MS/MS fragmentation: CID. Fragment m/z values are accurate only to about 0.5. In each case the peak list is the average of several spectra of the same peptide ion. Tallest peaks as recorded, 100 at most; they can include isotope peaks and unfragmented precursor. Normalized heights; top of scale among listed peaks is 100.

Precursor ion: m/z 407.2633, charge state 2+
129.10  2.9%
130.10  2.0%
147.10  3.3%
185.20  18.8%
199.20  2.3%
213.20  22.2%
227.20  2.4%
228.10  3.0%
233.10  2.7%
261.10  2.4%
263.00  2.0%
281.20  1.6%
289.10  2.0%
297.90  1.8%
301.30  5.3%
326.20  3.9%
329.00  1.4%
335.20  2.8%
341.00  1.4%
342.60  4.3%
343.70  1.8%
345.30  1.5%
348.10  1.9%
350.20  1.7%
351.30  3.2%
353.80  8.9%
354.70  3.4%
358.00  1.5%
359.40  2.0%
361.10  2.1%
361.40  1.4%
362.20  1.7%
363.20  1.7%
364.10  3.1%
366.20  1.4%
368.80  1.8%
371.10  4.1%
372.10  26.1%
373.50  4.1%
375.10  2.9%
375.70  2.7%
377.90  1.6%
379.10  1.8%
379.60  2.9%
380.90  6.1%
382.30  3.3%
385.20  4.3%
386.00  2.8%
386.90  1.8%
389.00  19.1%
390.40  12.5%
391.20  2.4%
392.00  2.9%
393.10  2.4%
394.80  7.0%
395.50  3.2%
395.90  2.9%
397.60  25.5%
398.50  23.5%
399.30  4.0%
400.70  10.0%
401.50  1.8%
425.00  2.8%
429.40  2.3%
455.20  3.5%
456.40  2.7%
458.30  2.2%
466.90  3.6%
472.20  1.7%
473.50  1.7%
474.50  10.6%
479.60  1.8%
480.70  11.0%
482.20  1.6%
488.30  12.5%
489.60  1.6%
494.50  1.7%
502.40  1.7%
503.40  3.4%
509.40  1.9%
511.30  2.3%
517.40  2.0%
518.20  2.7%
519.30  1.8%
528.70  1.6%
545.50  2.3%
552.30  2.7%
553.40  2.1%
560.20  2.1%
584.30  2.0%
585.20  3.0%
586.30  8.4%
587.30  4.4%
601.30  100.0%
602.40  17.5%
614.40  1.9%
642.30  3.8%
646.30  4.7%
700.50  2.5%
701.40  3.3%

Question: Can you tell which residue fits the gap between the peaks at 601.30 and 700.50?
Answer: That is a gap of 99.20, so it matches valine (V) (residue mass 99.07).

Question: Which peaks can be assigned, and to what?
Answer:
ion	m/z
y1	147.10
y2	261.10
y3	389.00
y4	488.30
y5	601.30
y6	700.50
b2	213.20
b3	326.20
y1-H2O	129.10
y3-NH3	372.10
a2	185.20
y5 13C	602.40

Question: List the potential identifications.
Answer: LVLVQNK
Conf.: 0.99